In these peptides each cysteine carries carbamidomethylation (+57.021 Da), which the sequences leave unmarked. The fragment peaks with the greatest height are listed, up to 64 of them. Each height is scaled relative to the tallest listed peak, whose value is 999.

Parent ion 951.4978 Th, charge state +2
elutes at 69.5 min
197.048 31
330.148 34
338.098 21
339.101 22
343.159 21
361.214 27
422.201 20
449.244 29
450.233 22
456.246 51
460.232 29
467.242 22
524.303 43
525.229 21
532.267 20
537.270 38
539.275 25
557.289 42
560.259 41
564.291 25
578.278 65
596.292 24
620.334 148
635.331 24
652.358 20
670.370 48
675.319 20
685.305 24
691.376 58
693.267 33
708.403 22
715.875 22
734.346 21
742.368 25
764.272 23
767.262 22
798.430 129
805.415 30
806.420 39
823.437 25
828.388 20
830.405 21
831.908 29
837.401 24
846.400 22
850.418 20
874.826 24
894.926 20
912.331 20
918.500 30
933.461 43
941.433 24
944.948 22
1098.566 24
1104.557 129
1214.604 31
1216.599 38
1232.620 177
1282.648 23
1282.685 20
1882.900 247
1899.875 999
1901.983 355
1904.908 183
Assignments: 620.334 y5; 691.376 y6; 805.415 y7; 918.500 y8; 1104.557 y10; 1232.620 y11; 456.246 b4; 557.289 b5; 670.370 b6; 798.430 b7; 1282.648 b12; 1214.604 y11-18; 539.275 b5-18; 652.358 b6-18; 1901.983 p
First choice: VQLDTIQGELNAPTQFK
Match probability: 98%
Mods: none; Formula: C84H136N22O28; Share of listed intensity explained: 33%; Cleavages seen: 8 of 16; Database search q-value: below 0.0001; Protein match: 54 kDa nucleoporin (NUP54, A0AAA9TE19); Residues: 469-485

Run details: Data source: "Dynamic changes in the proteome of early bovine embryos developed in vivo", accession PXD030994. The sample originates from Bos taurus. Digestion was done with trypsin. Instrument of acquisition: timsTOF Pro.